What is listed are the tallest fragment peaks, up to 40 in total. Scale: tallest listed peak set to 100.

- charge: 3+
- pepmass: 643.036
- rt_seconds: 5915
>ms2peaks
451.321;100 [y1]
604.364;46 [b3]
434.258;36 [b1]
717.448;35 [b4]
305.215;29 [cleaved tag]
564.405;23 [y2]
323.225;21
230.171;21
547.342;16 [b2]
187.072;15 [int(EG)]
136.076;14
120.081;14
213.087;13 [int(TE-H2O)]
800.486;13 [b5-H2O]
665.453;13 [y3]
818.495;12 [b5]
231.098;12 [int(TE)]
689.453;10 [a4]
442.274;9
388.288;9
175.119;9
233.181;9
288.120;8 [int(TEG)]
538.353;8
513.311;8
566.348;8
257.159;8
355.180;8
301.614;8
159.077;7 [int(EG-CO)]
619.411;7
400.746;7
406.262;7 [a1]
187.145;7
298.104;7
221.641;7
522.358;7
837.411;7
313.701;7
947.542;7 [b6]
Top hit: (+304.21)-ELGLTEGEETIK(+304.21)
Confidence in the match: firm, 99%
Molecular formula: C72[13C]14H145N15[15N]4O29
Calculated mass: 1926.0807 Da
Share of listed intensity explained: 66%
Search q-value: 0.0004
Protein: Nesprin-2 (Syne2, A0A8I5ZNW6)
Location: 2007-2018
Residues whose order the peaks leave open: G7-E9

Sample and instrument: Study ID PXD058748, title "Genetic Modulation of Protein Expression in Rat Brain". The sample was taken from Rattus norvegicus. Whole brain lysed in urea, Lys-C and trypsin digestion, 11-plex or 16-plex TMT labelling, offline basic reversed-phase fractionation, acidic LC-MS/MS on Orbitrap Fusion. Digestion of the proteins employed trypsin. MS2 spectra: HCD, acquired on Orbitrap Fusion.